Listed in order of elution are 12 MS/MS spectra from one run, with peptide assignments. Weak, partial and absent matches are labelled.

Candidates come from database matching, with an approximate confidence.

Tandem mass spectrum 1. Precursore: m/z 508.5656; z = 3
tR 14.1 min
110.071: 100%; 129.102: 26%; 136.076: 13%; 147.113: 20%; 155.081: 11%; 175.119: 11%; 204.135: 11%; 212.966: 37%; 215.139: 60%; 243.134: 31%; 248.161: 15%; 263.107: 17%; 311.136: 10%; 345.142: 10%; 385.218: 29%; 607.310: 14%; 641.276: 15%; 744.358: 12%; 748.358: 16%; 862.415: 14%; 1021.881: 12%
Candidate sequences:
1. LESGM(ox)QNM(diox)SIHTK (prob. 80%)
Matched peaks: imm H = 110.071, y1-H2O = 129.102, y1 = 147.113, a2 = 215.139, b2 = 243.134, y2 = 248.161, y3 = 385.218, y11++ = 641.276, y6 = 748.358, y7 = 862.415

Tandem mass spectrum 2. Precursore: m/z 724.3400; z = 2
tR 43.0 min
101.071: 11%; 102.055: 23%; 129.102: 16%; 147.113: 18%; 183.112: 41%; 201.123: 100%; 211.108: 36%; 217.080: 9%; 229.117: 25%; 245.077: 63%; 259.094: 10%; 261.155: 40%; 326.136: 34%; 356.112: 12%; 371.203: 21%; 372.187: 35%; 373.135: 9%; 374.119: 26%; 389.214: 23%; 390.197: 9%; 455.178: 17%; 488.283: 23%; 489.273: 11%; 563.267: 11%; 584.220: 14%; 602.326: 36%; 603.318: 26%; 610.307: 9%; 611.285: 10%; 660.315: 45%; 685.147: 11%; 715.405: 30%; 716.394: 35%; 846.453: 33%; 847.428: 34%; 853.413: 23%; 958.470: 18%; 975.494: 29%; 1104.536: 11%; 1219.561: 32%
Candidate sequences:
1. EVDEQ(deam)MLNVQNK (prob. 55%)
2. EVDEQMLN(deam)VQNK (prob. 40%)
Matched peaks for the leading candidate: imm Q = 101.071, a1 = 102.055, y1-H2O = 129.102, y1 = 147.113, a2 = 201.123, b2-H2O = 211.108, DE-CO internal = 217.080, b2 = 229.117, DE internal = 245.077, EQ(deam) internal = 259.094, y2 = 261.155, b3-H2O = 326.136, DEQ(deam)-H2O internal = 356.112, y3-H2O = 371.203, y3-NH3 = 372.187, DEQ(deam) internal = 374.119, y3 = 389.214, b4-H2O = 455.178, y4 = 488.283, b5-H2O = 584.220, y5 = 602.326, y6 = 715.405, y7 = 846.453, y8-NH3 = 958.470, y8 = 975.494, y9 = 1104.536, y10 = 1219.561

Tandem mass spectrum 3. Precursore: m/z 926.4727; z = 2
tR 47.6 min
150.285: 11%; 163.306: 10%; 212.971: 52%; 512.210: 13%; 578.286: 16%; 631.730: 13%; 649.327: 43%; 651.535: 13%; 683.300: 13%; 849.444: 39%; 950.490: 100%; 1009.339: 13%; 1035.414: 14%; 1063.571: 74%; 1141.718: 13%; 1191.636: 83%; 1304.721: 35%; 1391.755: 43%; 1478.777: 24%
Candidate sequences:
1. ASNTSSLQITSLANSTTR (prob. 99%)
Matched peaks: y5 = 578.286, y6 = 649.327, y8 = 849.444, y9 = 950.490, y10 = 1063.571, y11 = 1191.636, y12 = 1304.721, y13 = 1391.755, y14 = 1478.777

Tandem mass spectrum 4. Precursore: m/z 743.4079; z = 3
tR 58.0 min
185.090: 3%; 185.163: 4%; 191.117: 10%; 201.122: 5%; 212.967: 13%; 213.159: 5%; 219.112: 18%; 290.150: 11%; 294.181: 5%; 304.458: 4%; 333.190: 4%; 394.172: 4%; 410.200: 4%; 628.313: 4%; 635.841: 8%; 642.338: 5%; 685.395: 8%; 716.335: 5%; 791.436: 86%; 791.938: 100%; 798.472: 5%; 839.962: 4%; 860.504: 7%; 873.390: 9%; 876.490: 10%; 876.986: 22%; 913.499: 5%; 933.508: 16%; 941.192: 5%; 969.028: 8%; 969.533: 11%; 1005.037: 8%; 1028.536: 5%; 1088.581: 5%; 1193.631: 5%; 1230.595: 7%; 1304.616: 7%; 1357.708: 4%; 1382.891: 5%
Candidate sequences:
1. FAAANGIPTIPGQQLVTERSR as its M+2 isotope (prob. 90%)
Matched peaks: a2 = 191.117, b2 = 219.112, b3 = 290.150, b7-NH3 = 628.313, y11++ = 635.841, y14++ = 791.436, y14++ 13C = 791.938, y16++ = 876.490, y16++ 13C = 876.986, y17++ = 933.508, y18++ = 969.028, y18++ 13C = 969.533

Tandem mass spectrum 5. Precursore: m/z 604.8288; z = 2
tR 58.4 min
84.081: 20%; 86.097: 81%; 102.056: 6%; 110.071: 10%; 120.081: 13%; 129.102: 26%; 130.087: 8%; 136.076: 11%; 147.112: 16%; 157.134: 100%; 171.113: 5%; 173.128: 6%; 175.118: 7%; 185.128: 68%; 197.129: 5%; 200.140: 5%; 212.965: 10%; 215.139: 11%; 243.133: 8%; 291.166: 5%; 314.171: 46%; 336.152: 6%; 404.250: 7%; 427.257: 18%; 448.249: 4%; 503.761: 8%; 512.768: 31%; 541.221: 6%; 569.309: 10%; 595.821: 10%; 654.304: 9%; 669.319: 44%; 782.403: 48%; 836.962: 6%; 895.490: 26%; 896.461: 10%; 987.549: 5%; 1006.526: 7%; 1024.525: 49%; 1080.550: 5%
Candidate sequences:
1. AIEILGGELGSK with a sodium ion in place of a proton (+21.982 Da) (unlocalised) (prob. 90%)
Matched peaks: imm K-NH3 = 84.081, imm L/I = 86.097, imm E = 102.056, y1-H2O = 129.102, y1-NH3 = 130.087, y1 = 147.112, a2 = 157.134, LG internal = 171.113, b2 = 185.128, IE-CO internal = 215.139, IE internal = 243.133, y3 = 291.166, b3 = 314.171, y4 = 404.250, b4 = 427.257, y9++ = 448.249, y10-H2O++ = 503.761, y10++ = 512.768, y11++ = 569.309, precursor-H2O++ = 595.821, y7 = 669.319, y8 = 782.403, y9 = 895.490, y10-H2O = 1006.526, y10 = 1024.525

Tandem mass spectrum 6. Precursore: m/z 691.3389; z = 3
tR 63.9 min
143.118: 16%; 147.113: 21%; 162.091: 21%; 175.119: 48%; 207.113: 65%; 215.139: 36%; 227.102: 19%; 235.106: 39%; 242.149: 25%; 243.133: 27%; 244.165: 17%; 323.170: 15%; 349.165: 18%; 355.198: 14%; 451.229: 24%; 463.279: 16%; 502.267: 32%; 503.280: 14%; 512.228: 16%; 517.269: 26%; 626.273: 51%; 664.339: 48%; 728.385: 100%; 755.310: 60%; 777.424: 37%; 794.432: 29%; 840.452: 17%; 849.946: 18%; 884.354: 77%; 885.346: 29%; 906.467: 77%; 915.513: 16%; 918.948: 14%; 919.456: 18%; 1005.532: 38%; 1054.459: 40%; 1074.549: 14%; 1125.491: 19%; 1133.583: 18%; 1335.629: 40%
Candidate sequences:
1. FSPEKFPLAGLEENYC(pam)R as its M+1 isotope (prob. 99%)
Matched peaks: y1 = 175.119, a2 = 207.113, b2 = 235.106, LAG internal = 242.149, y2 = 349.165, PEK internal = 355.198, PEKF internal = 502.267, y3 = 512.228, y4 = 626.273, y5 = 755.310, y6 = 884.354, y15++ = 918.948, y15++ 13C = 919.456, y8 = 1054.459, b10 = 1074.549, y9 = 1125.491, y11 = 1335.629

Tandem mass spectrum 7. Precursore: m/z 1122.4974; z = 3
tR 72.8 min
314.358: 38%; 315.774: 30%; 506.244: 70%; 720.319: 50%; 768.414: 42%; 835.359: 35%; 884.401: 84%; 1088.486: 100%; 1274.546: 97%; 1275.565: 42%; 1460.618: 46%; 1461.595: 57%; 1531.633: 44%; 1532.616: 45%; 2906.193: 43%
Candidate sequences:
1. SEFDQIDTSNPNC(pam)VVIADAGEGFSYQNMNK as its M+1 isotope (prob. 85%)
Matched peaks: y4 = 506.244, b6 = 720.319, b7 = 835.359, y7 = 884.401, y9 = 1088.486, y11 = 1274.546, y13 = 1460.618, y14 = 1531.633

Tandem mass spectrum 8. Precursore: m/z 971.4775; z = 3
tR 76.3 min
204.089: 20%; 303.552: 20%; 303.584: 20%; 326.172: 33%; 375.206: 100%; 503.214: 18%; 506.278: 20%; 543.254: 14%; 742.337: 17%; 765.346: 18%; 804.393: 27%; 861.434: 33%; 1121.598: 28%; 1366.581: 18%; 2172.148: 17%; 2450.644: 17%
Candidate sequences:
1. TAQDSPEATSSQYPEVVFLGTGSAIPMK as its M+1 isotope (prob. 60%)
Matched peaks: PEV internal = 326.172, y3 = 375.206, b5 = 503.214, y9 = 861.434, y11 = 1121.598, b13 = 1366.581

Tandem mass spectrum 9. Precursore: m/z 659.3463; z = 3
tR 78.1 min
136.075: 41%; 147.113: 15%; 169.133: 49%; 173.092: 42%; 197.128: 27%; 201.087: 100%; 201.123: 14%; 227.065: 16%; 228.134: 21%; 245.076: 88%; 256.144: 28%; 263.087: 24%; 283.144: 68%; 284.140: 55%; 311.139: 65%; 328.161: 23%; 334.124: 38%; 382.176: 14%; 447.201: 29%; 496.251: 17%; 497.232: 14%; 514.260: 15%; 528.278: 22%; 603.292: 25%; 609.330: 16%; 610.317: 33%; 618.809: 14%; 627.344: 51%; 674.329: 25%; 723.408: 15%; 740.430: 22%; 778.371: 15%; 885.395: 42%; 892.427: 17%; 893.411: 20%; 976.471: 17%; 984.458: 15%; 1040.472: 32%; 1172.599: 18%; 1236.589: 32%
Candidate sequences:
1. ISVNNVLPVFDN(deam)LM(ox)QQK (prob. 50%)
2. ISVNNVLPVFDNLM(ox)QQ(deam)K (prob. 30%)
3. ISVNNVLPVFDNLM(ox)Q(deam)QK (prob. 15%)
Matched peaks for the leading candidate: y1 = 147.113, b2 = 201.123, VNN internal = 328.161, y7++ = 447.201, b5 = 528.278, b6-H2O = 609.330, b6-NH3 = 610.317, b6 = 627.344, b7-NH3 = 723.408, b7 = 740.430, y6 = 778.371, y7 = 893.411, y8-CH4SO = 976.471, y8 = 1040.472, y10-CH4SO = 1172.599, y10 = 1236.589

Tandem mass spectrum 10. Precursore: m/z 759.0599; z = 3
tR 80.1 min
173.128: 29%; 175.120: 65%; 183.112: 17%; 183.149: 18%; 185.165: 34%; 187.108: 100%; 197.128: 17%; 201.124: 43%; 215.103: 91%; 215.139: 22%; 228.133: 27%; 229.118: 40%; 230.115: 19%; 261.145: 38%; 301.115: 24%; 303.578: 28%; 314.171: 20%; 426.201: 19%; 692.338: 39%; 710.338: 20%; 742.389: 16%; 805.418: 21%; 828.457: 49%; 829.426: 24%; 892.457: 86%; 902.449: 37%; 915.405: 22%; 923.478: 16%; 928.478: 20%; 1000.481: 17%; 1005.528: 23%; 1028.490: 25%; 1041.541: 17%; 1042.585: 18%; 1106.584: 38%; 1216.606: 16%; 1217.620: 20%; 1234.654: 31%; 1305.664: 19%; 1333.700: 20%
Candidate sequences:
1. DVVENGEVVVQTLSLM(ox)EQLR as its M+1 isotope (prob. 90%)
2. DVVEN(deam)GEVVVQTLSLM(ox)EQLR (prob. 10%)
Matched peaks for the leading candidate: LS-CO internal = 173.128, y1 = 175.120, LS-H2O internal = 183.112, a2 = 187.108, TL-H2O internal = 197.128, LS internal = 201.124, b2 = 215.103, TL internal = 215.139, VQ internal = 228.133, VE internal = 229.118, QT internal = 230.115, ENG internal = 301.115, b3 = 314.171, y5 = 692.338, y6 = 805.418, y7-CH4SO = 828.457, y7 = 892.457, y8 = 1005.528, y9-CH4SO = 1042.585, y9 = 1106.584, y10-NH3 = 1217.620, y10 = 1234.654, y11 = 1333.700

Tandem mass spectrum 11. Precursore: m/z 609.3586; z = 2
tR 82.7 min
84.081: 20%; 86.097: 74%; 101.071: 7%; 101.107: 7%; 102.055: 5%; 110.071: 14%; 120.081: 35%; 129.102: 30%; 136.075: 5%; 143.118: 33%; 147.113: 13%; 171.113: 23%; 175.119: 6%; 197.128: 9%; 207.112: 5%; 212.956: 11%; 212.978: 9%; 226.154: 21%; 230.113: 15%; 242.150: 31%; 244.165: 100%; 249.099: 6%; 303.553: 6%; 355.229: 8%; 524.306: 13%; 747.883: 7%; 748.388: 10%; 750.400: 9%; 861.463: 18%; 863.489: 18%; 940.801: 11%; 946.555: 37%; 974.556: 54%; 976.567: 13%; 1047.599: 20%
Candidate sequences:
1. GLALLEELLPK, carrying a sodium ion in place of a proton (+21.982 Da) at an undetermined site (prob. 90%)
Matched peaks: imm K-NH3 = 84.081, imm L/I = 86.097, imm K = 101.107, imm E = 102.055, y1-H2O = 129.102, a2 = 143.118, y1 = 147.113, b2 = 171.113, y2-H2O = 226.154, b3 = 242.150, y2 = 244.165, b4 = 355.229, y9++ = 524.306, b7 = 748.388, y6 = 750.400, b8 = 861.463, y7 = 863.489, a9 = 946.555, b9 = 974.556, y8 = 976.567, y9 = 1047.599

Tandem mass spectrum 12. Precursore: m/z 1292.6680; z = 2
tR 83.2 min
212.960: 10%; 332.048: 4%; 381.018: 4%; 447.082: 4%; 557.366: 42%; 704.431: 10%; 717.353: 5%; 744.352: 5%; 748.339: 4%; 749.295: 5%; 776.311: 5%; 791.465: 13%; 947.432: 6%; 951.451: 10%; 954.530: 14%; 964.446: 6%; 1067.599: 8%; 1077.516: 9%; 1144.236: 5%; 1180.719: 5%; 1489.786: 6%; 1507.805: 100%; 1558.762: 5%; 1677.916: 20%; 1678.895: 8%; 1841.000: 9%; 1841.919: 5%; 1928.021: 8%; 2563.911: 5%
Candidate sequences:
1. GIISDGNSYGIPDDLLYSFPVTIK (prob. 90%)
Matched peaks: y5 = 557.366, y6 = 704.431, b8 = 744.352, y7 = 791.465, y8 = 954.530, b10 = 964.446, y9 = 1067.599, b11 = 1077.516, y10 = 1180.719, y13-H2O = 1489.786, y13 = 1507.805, y15 = 1677.916, y16 = 1841.000, y17 = 1928.021

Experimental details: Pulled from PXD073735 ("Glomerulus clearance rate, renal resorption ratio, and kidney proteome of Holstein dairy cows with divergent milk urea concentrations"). The specimen is from Bos taurus. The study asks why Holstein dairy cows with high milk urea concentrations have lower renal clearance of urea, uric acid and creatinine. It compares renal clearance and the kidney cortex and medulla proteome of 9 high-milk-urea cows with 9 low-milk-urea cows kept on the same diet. Recorded for this sample: strain: German Holstein; material: kidney cortex and medulla; medium: total mixed ration, 15% crude protein. Digestion protease: trypsin. Spectra from Q Exactive HF.